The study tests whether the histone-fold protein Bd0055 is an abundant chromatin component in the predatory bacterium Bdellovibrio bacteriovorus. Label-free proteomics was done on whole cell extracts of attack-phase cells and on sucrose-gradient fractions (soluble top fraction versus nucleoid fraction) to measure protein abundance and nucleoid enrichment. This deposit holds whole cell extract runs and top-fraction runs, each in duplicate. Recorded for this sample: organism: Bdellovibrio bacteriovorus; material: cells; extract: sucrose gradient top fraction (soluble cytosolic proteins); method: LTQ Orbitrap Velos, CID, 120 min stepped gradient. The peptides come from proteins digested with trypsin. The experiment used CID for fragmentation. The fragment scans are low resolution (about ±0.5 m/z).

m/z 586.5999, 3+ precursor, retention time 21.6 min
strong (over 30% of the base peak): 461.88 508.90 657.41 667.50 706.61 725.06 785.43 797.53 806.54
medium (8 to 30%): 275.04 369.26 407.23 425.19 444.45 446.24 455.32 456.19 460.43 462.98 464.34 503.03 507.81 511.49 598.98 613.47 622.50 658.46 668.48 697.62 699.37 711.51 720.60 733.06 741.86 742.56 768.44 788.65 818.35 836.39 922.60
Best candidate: GDHDHHHHQAAPAAEK [99%]
Mods: none
Precursor error: +0.0 ppm
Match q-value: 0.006
Protein's organism: Bdellovibrio bacteriovorus
Interpreted peaks:
ion	m/z
b4-H2O	407.23
b4	425.19
y9++	461.88
y11++	598.98
b11-H2O++	613.47
b11++	622.50
y7	657.41
y7 isotope	658.46
y12++	667.50
b6	699.37
b13++	706.61
y13++	725.06
b14-H2O++	733.06
b14++	741.86
y8	785.43
b15-H2O++	797.53
b15++	806.54
b7-H2O	818.35
b7	836.39
y9	922.60